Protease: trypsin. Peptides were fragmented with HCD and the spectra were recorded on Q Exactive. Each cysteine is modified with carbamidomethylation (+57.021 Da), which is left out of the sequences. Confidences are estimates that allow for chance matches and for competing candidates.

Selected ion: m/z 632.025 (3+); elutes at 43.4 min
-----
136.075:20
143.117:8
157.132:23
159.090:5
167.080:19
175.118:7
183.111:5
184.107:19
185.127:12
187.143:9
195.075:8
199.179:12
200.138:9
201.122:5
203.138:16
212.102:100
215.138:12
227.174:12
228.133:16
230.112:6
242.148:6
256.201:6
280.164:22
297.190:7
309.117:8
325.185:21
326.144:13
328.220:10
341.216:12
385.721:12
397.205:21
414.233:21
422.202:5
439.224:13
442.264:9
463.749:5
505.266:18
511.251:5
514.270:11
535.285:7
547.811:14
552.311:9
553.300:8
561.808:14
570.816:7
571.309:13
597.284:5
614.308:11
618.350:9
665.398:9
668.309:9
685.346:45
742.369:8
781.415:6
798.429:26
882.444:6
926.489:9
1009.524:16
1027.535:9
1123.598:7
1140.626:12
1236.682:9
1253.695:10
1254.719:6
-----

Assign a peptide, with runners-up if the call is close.
ALKEENIQTLLINPNIA
Certainty: 99%
Other possibilities: none

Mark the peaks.
  212.10 internal-NP
  685.35 b6
  798.43 b7
  157.13 a2
  325.19 internal-INP
  397.21 y4-NH3
  414.23 y4
  184.11 internal-NP-CO
  505.27 b9-H2O^2+
  1009.52 b9-H2O
  228.13 internal-NI
  203.14 y2
  561.81 b10-H2O^2+
  571.31 b5
  326.14 internal-NPN
  439.22 internal-INPN
  227.17 internal-LL
  1140.63 b10
  185.13 b2
  199.18 internal-LL-CO
  215.14 internal-TL
  341.22 internal-LIN
  514.27 b9^2+
  1253.70 b11
  328.22 internal-TLL
  187.14 internal-TL-CO
  1027.54 b9
  926.49 b8
  200.14 internal-NI-CO
  1236.68 b11-NH3
  442.26 b4
  618.35 b11-H2O^2+
  553.30 b5-H2O
  570.82 b10^2+
  1123.60 b10-NH3
  242.15 internal-IQ
  230.11 internal-QT
  463.75 b8^2+
  511.25 y5-NH3

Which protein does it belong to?
Multifunctional protein CAD (CAD, P27708), residues 422 to 438.

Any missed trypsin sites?
1: after K3.

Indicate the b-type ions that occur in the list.
b2, b4, b5, b6, b7, b8, b9, b10 and b11.